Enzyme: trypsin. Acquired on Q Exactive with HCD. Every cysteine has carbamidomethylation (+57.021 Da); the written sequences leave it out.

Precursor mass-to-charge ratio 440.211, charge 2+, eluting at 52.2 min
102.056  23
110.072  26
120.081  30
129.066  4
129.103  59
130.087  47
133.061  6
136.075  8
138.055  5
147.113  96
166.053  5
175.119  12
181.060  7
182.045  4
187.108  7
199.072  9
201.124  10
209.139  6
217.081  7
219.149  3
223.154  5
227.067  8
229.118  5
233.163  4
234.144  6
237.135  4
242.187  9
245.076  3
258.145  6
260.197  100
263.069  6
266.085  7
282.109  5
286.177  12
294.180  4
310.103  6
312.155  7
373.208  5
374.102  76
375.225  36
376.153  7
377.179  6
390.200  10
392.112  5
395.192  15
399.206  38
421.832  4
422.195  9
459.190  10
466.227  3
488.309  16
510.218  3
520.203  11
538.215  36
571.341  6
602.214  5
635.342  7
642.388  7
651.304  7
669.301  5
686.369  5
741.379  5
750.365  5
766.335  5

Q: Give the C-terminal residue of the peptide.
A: K, that is, lysine.

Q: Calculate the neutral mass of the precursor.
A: That works out to 878.407 Da: (m/z − 1.00728) × 2.

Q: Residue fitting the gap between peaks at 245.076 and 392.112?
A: Subtraction gives 147.036, which matches the residue mass of methionine (M) with oxidation (147.035).

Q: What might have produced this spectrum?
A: EDM[Oxidation]IDIK (0.95)

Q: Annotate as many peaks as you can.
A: [(147.11, "y1"), (260.20, "y2"), (375.23, "y3"), (488.31, "y4"), (635.34, "y5"), (750.37, "y6"), (245.08, "b2"), (392.11, "b3"), (129.10, "y1-H2O"), (130.09, "y1-NH3"), (242.19, "y2-H2O"), (571.34, "y5-CH4SO"), (686.37, "y6-CH4SO"), (227.07, "b2-H2O"), (374.10, "b3-H2O"), (602.21, "b5-H2O"), (102.06, "a1"), (217.08, "a2"), (201.12, "internal ID-CO"), (229.12, "internal ID"), (263.07, "internal DM[Oxidation]"), (376.15, "internal DM[Oxidation]I")]

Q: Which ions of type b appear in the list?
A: b2 and b3.